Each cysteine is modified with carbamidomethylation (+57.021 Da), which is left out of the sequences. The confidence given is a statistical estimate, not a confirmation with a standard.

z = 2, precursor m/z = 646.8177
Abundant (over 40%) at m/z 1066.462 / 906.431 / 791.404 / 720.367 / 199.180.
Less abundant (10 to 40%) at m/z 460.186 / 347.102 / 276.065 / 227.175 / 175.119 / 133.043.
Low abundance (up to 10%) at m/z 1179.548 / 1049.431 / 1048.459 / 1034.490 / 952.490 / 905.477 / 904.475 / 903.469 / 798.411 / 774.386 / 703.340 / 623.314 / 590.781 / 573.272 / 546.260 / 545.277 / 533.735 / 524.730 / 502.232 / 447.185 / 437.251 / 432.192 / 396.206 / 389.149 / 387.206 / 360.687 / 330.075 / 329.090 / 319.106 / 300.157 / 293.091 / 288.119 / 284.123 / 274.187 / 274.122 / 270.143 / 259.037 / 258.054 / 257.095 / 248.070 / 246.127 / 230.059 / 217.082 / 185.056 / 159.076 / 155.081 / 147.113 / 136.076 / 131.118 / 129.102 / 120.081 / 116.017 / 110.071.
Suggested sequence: IICDAPGEYVR
Reliability: almost certain, 99%
Molecular formula: C56H89N15O18S | Precursor mass error: -1.7 ppm | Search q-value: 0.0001 | From protein: Class I poly(R)-hydroxyalkanoic acid synthase (phaC, A0ABX6EGK6) | Protein positions: 669-679
Explained peaks: 175.119 -> y1, 274.187 -> y2, 437.251 -> y3, 623.314 -> y5, 720.367 -> y6, 360.687 -> y6 2+, 791.404 -> y7, 396.206 -> y7 2+, 906.431 -> y8, 1066.462 -> y9, 533.735 -> y9 2+, 1179.548 -> y10, 227.175 -> b2, 387.206 -> b3, 502.232 -> b4, 573.272 -> b5, 703.340 -> y6-NH3, 1048.459 -> y9-H2O, 1049.431 -> y9-NH3, 524.730 -> y9-H2O 2+, 199.180 -> a2, 545.277 -> a5, 155.081 -> int(PG), 246.127 -> int(IC-CO), 248.070 -> int(CD-CO), 274.122 -> int(IC), 276.065 -> int(CD), 284.123 -> int(DAP), 347.102 -> int(CDA), 389.149 -> int(ICD), 447.185 -> int(PGEY), 460.186 -> int(ICDA), 133.043 -> C(cam) immonium, 136.076 -> Y immonium

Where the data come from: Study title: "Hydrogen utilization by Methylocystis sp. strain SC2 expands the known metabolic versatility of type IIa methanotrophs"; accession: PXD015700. The biological material was derived from Methylocystis hydrogenophila. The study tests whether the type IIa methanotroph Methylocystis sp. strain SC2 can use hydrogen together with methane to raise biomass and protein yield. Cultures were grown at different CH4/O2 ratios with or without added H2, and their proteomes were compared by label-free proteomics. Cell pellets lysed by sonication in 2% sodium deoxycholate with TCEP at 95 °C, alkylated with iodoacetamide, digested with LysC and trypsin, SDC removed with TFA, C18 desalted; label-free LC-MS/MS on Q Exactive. Sample conditions: strain: SC2; material: cells. Digestion was done with trypsin. Run on Q Exactive.